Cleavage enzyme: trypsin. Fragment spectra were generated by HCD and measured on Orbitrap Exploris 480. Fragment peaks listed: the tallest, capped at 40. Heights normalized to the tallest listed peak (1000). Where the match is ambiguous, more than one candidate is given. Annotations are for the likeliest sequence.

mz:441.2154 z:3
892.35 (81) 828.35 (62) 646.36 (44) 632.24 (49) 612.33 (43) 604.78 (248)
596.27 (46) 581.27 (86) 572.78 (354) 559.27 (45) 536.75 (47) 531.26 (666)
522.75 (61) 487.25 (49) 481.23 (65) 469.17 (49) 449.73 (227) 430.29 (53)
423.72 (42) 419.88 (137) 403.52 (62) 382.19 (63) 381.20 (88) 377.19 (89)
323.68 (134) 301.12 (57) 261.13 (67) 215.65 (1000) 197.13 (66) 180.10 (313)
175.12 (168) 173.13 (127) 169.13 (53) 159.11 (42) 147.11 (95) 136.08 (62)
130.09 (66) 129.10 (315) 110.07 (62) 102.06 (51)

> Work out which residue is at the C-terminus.
Residue: arginine (R).

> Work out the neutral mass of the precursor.
The neutral mass is 1320.624 Da, from (m/z − 1.00728) × 3.

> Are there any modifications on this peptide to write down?
Yes, namely oxidation on M2.

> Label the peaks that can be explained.
110.07 -> imm H; 136.08 -> imm Y; 175.12 -> y1+; 197.13 -> b2-CH4SO+; 215.65 -> y3++; 261.13 -> b2+; 323.68 -> y5++; 381.20 -> y6++; 403.52 -> y9+++; 419.88 -> p-CH4SO+++; 430.29 -> y3+; 449.73 -> y7++; 469.17 -> internal-HDTD; 522.75 -> y8-NH3++; 531.26 -> y8++; 572.78 -> y9-CH4SO++; 596.27 -> y9-NH3++; 604.78 -> y9++; 646.36 -> y5+; 828.35 -> b7-CH4SO+; 892.35 -> b7+

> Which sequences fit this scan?
* IM[Oxidation]YHDTDVRR 99%